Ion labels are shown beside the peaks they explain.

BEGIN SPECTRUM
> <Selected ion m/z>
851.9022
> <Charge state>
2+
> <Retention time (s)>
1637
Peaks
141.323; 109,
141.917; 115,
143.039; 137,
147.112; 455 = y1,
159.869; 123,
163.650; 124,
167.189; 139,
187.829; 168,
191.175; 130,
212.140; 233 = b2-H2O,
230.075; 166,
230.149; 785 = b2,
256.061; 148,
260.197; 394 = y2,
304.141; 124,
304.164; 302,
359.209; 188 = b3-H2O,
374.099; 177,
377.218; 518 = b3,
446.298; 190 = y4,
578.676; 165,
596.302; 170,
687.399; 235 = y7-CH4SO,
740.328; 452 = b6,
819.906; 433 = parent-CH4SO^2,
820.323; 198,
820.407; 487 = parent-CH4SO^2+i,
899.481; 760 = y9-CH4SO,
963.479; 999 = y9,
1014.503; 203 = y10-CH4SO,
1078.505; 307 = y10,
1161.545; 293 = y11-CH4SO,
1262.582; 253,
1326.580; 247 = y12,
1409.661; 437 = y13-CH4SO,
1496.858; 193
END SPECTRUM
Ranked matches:
* TKFTM(ox)DPDM(ox)SASVIK	secure, 99%
Mods: oxidation on M5 and oxidation on M9
Elemental formula: C72H119N17O26S2
Theoretical neutral mass: 1701.7954 Da
Matched intensity: 72%
Protein's organism: Flavobacterium johnsoniae
Precursor neutral mass: 1701.790 Da

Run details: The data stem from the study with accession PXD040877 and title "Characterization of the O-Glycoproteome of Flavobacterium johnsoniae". The sample material stems from Flavobacterium johnsoniae UW101. The sample: strain: UW101; extract: SDS-PAGE gel bands, trypsin digest. Protein cleavage by trypsin. Recorded on Orbitrap Fusion Lumos.